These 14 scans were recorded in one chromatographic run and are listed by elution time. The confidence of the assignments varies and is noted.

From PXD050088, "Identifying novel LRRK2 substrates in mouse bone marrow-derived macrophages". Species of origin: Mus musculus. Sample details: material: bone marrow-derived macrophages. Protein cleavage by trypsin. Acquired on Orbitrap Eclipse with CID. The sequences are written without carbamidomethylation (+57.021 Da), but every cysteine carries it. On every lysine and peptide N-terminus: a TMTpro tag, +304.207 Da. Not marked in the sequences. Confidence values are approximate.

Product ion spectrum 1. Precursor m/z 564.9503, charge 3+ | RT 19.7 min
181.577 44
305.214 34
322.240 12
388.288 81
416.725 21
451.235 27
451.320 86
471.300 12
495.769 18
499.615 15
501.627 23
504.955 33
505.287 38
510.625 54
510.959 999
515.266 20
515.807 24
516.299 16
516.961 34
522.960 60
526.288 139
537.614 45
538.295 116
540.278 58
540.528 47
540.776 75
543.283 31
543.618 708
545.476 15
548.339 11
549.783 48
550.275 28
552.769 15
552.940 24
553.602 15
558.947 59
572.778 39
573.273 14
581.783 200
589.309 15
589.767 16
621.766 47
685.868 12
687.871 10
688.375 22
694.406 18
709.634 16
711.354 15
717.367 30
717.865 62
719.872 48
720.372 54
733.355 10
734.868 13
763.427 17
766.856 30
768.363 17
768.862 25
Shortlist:
- M(+15.99)HSRS(+79.97)QDK, probability 85%
- anything else, probability 15%
Modifications: oxidation on M1 and phosphorylation on S5
Order not shown by the fragments: M1-H2, S3-R4, Q6-D7
Assignments: cleaved tag 305.214, b4++ 416.725, b5-H3PO4++ 451.235, y1+ 451.320, b6-H3PO4++ 515.266, p-CH4SO+++ 543.618, y2-H2O+ 548.339, y6++ 552.769, p-H2O+++ 558.947, b7-H3PO4++ 572.778, b2+ 589.309, b7++ 621.766, y3+ 694.406, y4-H3PO4+ 763.427

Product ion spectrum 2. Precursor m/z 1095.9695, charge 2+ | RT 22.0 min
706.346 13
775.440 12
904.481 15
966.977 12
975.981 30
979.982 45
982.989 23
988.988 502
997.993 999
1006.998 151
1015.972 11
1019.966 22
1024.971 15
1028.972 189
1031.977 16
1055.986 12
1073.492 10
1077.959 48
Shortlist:
- S(+79.97)RTGSESS(+79.97)QTGASATSGR, probability 10%
- SRTGS(+79.97)ESS(+79.97)QTGASATSGR, probability 10%
- S(+79.97)RTGSES(+79.97)SQTGASATSGR, probability 10%
- SRTGS(+79.97)ES(+79.97)SQTGASATSGR, probability 10%
- anything else, probability 60%
The fragments leave the site open.
Assignments (best match): y8+ 706.346, b5-H3PO4+ 775.440, b6-H3PO4+ 904.481

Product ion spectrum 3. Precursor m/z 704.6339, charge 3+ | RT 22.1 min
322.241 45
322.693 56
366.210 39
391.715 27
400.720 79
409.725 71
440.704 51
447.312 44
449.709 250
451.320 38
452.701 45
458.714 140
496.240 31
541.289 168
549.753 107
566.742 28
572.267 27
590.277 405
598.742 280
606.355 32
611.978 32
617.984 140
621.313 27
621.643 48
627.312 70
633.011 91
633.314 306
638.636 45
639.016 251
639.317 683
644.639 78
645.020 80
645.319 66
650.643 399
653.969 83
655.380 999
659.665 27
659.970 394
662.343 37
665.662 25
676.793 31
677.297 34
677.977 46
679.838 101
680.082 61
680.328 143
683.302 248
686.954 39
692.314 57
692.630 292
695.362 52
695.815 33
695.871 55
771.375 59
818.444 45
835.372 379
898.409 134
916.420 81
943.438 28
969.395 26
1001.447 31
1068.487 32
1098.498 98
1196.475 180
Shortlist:
- RNS(+79.97)SSPPS(+79.97)PSSM(+15.99)NQR, probability 95%
Modifications: phosphorylation on S3, phosphorylation on S8 and oxidation on M12
Order not shown by the fragments: R1-S5, P6-S8, P9-Q14
Assignments: b3-H3PO4++ 322.693, b4-H3PO4++ 366.210, b5-H3PO4++ 409.725, b5-H2O++ 449.709, y8-H3PO4++ 452.701, b5++ 458.714, y10-H3PO4++ 549.753, y10-CH4SO++ 566.742, b8-H3PO4++ 590.277, y10++ 598.742, p-CH4SO+++ 683.302, y7-CH4SO+ 771.375, b5-H3PO4+ 818.444, y7+ 835.372, b5-H2O+ 898.409, b5+ 916.420, b14++ 969.395, y9-H3PO4+ 1001.447, y10-H3PO4+ 1098.498, y10+ 1196.475

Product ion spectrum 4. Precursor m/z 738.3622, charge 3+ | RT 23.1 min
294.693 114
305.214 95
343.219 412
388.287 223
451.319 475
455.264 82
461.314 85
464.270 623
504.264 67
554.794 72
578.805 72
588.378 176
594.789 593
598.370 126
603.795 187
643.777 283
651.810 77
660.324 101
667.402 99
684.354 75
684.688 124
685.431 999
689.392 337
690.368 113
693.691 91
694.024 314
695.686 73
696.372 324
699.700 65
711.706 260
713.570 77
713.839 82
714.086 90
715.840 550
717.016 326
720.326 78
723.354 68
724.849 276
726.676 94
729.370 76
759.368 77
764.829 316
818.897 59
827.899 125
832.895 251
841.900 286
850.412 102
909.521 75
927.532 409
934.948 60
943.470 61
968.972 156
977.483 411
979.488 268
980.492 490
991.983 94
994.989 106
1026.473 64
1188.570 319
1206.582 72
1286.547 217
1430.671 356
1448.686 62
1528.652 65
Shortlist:
- RHS(+79.97)YENDGGQPHK, probability 99%
Modifications: phosphorylation on S3
Order not shown by the fragments: S3-E5, N6-D7, G8-Q10
Assignments: y2++ 294.693, cleaved tag 305.214, y3++ 343.219, y1+ 451.319, b1+ 461.314, y6++ 464.270, y8++ 578.805, y2+ 588.378, b7-H3PO4++ 594.789, b2+ 598.370, b7++ 643.777, b9-H3PO4++ 651.810, y3+ 685.431, b10-H3PO4++ 715.840, y11-H3PO4++ 759.368, b10++ 764.829, y12-H3PO4++ 827.899, b12-H3PO4++ 832.895, y6+ 927.532, b7-H3PO4+ 1188.570, b7+ 1286.547, b10-H3PO4+ 1430.671, b10+ 1528.652

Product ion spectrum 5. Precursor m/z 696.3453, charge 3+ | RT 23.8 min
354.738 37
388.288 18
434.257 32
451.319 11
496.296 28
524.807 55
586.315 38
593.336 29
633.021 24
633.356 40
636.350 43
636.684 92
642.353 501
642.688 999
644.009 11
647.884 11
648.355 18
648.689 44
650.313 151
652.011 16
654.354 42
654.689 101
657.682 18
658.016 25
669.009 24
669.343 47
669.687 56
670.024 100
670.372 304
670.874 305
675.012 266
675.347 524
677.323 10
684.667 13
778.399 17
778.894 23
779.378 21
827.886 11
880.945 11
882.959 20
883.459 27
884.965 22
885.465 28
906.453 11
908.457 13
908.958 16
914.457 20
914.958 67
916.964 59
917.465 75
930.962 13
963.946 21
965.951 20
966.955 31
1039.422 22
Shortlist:
- EM(+15.99)S(+79.97)PGHGPGETRK, probability 90%
Modifications: oxidation on M2 and phosphorylation on S3
Order not shown by the fragments: M2-S3, P4-G5, P8-E10, T11-R12
Assignments: y3++ 354.738, b1+ 434.257, y1+ 451.319, y6++ 496.296, y7++ 524.807, y8++ 593.336, b3-H3PO4+ 650.313, y10++ 670.372, y10++ M+1 670.874, p-CH4SO+++ 675.012, p-CH4SO+++ M+1 675.347, y12-H3PO4++ 778.399, y12-H3PO4++ M+1 778.894, b6+ 1039.422

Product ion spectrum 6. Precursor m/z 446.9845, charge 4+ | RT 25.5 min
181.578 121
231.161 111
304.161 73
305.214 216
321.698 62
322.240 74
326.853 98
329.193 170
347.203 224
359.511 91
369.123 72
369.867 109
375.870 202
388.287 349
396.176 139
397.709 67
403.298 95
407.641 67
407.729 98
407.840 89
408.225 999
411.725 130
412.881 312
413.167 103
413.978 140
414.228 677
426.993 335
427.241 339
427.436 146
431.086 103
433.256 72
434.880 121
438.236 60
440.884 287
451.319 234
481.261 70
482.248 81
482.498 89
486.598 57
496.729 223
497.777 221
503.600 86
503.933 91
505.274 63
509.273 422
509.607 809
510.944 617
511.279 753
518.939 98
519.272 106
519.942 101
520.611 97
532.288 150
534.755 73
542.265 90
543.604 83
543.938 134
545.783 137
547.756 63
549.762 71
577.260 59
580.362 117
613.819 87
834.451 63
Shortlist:
- RYS(+79.97)EREEK, probability 90%
Modifications: phosphorylation on S3
Order not shown by the fragments: Y2-S3
Assignments: b1++ 231.161, cleaved tag 305.214, b3-H3PO4++ 347.203, b5+++ 359.511, b4-H3PO4++ 411.725, y4++ 433.256, y1+ 451.319, y5++ 497.777, y6-H3PO4++ 532.288, y2+ 580.362, y7-H3PO4++ 613.819

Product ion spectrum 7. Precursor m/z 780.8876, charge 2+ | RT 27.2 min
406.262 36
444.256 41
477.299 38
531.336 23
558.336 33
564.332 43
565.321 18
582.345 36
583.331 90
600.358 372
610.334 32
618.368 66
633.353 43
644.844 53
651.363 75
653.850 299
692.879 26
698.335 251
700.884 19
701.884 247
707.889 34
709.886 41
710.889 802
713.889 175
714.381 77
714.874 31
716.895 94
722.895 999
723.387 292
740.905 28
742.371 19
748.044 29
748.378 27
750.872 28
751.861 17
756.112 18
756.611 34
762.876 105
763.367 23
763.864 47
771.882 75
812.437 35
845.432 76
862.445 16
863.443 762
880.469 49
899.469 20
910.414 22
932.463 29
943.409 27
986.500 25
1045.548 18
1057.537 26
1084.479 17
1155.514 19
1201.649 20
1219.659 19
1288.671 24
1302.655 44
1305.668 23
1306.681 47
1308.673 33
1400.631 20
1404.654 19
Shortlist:
- TASSPDSLRS(+79.97)R, probability 90%
- TASSPDS(+79.97)LRSR, probability 5%
The fragments leave the site open.
Modifications: phosphorylation on S10
Order not shown by the fragments: P5-D6, S7-R9, S10-R11
Assignments (best match): b1+ 406.262, b2+ 477.299, b3+ 564.332, y5-H3PO4+ 600.358, b9++ 610.334, b4-H2O+ 633.353, b10-H3PO4++ 644.844, b4+ 651.363, y5+ 698.335, p-H2O++ 771.882, y7-H3PO4+ 812.437, b6-H2O+ 845.432, b6+ 863.443, y8-H3PO4+ 899.469, y7+ 910.414, b7-H2O+ 932.463, y9-H3PO4+ 986.500, b8-H2O+ 1045.548, y10-H3PO4+ 1057.537, y9+ 1084.479, y10+ 1155.514, b9-H2O+ 1201.649, b9+ 1219.659, b10-H3PO4+ 1288.671

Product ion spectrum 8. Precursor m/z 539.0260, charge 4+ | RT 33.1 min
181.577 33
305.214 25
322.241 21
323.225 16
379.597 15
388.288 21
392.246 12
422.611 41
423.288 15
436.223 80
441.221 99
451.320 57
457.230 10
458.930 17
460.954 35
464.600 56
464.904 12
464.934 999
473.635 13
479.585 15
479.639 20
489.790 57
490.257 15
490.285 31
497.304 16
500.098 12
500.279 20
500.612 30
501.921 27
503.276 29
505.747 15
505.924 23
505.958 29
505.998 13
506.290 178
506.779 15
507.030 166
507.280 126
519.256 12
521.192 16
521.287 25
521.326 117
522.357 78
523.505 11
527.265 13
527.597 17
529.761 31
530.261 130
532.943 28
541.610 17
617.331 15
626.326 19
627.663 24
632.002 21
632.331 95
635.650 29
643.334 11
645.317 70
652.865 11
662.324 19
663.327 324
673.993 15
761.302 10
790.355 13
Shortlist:
- SS(+79.97)SDAGRDRLSDAK, probability 45%
- SSS(+79.97)DAGRDRLSDAK, probability 35%
- anything else, probability 20%
The fragments leave the site open.
Assignments (best match): cleaved tag 305.214, b1+ 392.246, y1+ 451.320, y10+++ 464.934, y6++ 497.304, y11+++ 503.276, y2+ 522.357, y9-NH3++ 652.865, b4-H3PO4+ 663.327, b4+ 761.302

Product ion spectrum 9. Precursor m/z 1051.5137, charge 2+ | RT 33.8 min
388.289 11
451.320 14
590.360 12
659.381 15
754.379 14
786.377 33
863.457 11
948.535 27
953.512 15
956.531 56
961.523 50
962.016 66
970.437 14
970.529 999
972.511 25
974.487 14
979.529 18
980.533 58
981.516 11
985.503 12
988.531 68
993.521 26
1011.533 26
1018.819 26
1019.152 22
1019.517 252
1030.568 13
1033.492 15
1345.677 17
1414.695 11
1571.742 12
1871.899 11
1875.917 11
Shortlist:
- RES(+79.97)GEEFRM(+15.99)EK, probability 90%
Modifications: phosphorylation on S3 and oxidation on M9
Order not shown by the fragments: R1-E2, G4-E6, F7-E10
Assignments: y1+ 451.320, b2+ 590.360, b3-H3PO4+ 659.381, b6-H3PO4+ 974.487, p-CH4SO++ 1019.517, y5+ 1030.568, y8+ 1345.677, y9-H3PO4+ 1414.695

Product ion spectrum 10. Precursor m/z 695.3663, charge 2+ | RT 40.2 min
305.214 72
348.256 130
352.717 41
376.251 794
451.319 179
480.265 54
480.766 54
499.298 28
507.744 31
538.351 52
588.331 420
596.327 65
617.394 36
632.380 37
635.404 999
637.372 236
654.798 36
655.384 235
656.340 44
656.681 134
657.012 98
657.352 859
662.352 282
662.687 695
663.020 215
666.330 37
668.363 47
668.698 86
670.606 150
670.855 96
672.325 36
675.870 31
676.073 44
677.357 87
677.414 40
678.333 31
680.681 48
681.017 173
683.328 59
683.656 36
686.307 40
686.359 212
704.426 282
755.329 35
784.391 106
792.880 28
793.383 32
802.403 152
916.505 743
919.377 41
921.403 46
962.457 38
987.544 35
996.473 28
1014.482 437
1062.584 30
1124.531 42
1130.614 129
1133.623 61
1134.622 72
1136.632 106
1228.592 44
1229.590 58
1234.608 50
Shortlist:
- APDS(+79.97)PSK, probability 99%
Modifications: phosphorylation on S4
Order not shown by the fragments: P2-D3
Assignments: cleaved tag 305.214, a1+ 348.256, y4-H3PO4++ 352.717, b1+ 376.251, y1+ 451.319, y6++ 507.744, y2+ 538.351, b3+ 588.331, y3-H2O+ 617.394, y3+ 635.404, b4-H3PO4+ 657.352, p-H2O++ 686.359, y4-H3PO4+ 704.426, b4+ 755.329, y4-H2O+ 784.391, y4+ 802.403, y6-H3PO4+ 916.505, b6-H2O+ 921.403, y6-H2O+ 996.473, y6+ 1014.482

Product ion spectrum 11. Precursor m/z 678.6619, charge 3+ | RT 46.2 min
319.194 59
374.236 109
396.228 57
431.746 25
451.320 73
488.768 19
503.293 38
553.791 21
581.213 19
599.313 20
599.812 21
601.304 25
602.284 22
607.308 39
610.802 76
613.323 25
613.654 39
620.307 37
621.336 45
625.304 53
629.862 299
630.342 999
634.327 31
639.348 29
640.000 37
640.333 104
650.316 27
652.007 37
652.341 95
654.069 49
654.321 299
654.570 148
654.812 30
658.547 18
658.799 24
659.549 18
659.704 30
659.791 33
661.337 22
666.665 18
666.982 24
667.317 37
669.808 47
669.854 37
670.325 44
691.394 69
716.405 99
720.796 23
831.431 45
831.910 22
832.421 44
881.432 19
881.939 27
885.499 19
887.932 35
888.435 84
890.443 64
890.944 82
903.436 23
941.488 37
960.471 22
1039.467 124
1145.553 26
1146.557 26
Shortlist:
- RFNS(+79.97)ANEDNVTQVR, probability 90%
Modifications: phosphorylation on S4
Order not shown by the fragments: R1-S4, N6-E7, N9-V10, T11-R14
Assignments: b4-H3PO4++ 396.228, b5-H3PO4++ 431.746, b6-H3PO4++ 488.768, y4+ 503.293, b7++ 602.284, b8-H3PO4++ 610.802, b8++ 659.791, y6+ 716.405, y7+ 831.431, b12-H3PO4++ 831.910, b5+ 960.471, y10+ 1145.553, y10+ M+1 1146.557

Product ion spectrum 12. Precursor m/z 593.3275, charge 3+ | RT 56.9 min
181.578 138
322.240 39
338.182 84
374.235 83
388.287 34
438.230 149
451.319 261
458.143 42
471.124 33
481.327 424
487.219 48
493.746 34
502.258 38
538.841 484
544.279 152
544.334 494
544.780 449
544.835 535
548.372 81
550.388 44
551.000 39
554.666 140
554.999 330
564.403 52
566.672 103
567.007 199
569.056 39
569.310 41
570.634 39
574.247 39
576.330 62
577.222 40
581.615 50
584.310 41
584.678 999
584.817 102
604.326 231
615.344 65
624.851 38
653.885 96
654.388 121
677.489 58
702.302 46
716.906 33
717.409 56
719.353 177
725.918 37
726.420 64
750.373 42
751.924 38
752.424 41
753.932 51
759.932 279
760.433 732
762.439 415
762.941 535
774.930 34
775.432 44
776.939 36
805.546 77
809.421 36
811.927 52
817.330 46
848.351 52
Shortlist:
- S(+79.97)TEDRQLLK, probability 98%
Modifications: phosphorylation on S1
Order not shown by the fragments: T2-E3
Assignments: b5-H3PO4++ 438.230, y1+ 451.319, y5++ 481.327, b5++ 487.219, b6-H3PO4++ 502.258, y6++ 538.841, y2+ 564.403, b3-H3PO4+ 604.326, b8-H3PO4++ 615.344, y8++ 653.885, y8++ M+1 654.388, y3+ 677.489, b3+ 702.302, b4-H3PO4+ 719.353, y4+ 805.546, b4+ 817.330

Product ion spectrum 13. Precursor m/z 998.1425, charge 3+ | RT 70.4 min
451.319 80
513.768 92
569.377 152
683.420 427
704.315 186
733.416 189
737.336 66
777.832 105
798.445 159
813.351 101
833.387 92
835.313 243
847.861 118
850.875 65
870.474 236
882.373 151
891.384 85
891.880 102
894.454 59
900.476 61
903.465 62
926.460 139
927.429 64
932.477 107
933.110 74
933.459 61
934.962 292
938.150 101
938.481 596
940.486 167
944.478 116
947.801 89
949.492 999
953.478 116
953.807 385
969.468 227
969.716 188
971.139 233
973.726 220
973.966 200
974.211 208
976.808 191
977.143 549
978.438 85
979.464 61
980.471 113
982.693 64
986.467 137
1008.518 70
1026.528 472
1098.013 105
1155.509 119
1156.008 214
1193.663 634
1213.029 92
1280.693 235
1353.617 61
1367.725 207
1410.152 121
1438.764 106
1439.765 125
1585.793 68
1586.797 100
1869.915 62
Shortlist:
- TQAQHSS(+79.97)PGEM(+15.99)ASSPQGLDNPALLR, probability 90%
- TQAQHS(+79.97)SPGEM(+15.99)ASSPQGLDNPALLR, probability 10%
The fragments leave the site open.
Modifications: phosphorylation on S7 and oxidation on M11
Order not shown by the fragments: T1-Q4, S6-S7, P8-E10, P15-L18, P21-R25
Assignments (best match): b7-H3PO4++ 513.768, y5+ 569.377, y6+ 683.420, b10++ 704.315, b4+ 733.416, b11++ 777.832, y7+ 798.445, b12++ 813.351, b13-H2O++ 847.861, b5+ 870.474, b14-H2O++ 891.384, b14-H2O++ M+1 891.880, y18++ 934.962, b6-NH3+ 940.486, y19-H3PO4++ 969.468, p-CH4SO+++ 976.808, p-CH4SO+++ M+1 977.143, b7-H3PO4+ 1026.528, b19++ 1155.509, b19++ M+1 1156.008, y11+ 1193.663, y12+ 1280.693, y13+ 1367.725, y14+ 1438.764, y14+ M+1 1439.765, y15+ 1585.793, y15+ M+1 1586.797

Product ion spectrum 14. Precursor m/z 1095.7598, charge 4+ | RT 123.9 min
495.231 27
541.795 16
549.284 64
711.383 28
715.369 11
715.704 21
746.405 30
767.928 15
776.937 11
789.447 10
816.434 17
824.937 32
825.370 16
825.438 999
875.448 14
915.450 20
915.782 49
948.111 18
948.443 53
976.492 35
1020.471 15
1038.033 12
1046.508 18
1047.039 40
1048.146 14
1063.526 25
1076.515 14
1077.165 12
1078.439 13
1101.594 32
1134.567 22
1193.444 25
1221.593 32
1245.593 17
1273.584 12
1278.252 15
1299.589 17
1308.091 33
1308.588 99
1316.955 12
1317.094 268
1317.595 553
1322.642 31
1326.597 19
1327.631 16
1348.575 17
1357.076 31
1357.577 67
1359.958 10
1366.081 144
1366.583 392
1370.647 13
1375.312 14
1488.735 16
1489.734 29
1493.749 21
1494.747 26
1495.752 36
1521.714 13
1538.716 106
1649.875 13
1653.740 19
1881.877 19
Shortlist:
- EDITYRLPELDPRGS(+79.97)DEENLDSETSASTESLLEER, probability 90%
Modifications: phosphorylation on S15
Order not shown by the fragments: E1-D2, I3-R6, L7-E9, P12-L20, S22-E23, S30-R35
Assignments: b6++ 541.795, b2+ 549.284, b9++ 711.383, y6+ 746.405, b10++ 767.928, b11-H2O++ 816.434, b11++ 825.438, y7+ 875.448, b21+++ 948.111, b21+++ M+1 948.443, y8+ 976.492, y9-NH3+ 1046.508, y9+ 1063.526, y10+ 1134.567, y11+ 1221.593, y24-H3PO4++ 1317.094, y24-H3PO4++ M+1 1317.595, y12+ 1322.642, y24-H2O++ 1357.076, y24-NH3++ 1357.577, y24++ 1366.081, y24++ M+1 1366.583, y14+ 1538.716, b11+ 1649.875, y15+ 1653.740